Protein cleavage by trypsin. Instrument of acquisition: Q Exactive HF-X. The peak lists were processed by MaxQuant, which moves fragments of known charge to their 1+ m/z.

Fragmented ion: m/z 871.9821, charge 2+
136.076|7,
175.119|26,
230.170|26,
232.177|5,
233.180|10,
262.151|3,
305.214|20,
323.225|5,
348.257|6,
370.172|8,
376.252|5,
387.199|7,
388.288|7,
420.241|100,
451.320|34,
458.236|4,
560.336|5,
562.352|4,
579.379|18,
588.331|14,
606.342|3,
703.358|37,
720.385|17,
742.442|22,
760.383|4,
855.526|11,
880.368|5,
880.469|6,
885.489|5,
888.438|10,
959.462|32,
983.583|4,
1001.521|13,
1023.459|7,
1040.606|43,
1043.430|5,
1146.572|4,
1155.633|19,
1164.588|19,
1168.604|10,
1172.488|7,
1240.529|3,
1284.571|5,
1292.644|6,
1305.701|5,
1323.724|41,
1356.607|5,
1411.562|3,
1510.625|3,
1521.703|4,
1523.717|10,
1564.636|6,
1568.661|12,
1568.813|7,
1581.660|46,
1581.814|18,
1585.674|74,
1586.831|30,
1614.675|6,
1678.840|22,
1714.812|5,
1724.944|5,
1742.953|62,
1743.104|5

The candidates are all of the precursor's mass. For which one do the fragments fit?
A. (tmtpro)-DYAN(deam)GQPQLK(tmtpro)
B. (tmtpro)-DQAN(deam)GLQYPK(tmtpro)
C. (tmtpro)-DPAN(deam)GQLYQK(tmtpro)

The peptide is (tmtpro)-DPAN(deam)GQLYQK(tmtpro) (C).

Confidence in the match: 99%
Annotated peaks: y1 at 451.320, y2 at 579.379, y3 at 742.442, y4 at 855.526, y5 at 983.583, y6 at 1040.606, y7 at 1155.633, y9 at 1323.724, b1 at 420.241, b3 at 588.331, b4 at 703.358, b5 at 760.383, b6 at 888.438, b7 at 1001.521, b8 at 1164.588, b9 at 1292.644, y2-NH3 at 562.352, b8-H2O at 1146.572, a3 at 560.336, parent at 1742.953, Imm-Y at 136.076, whole tag at 305.214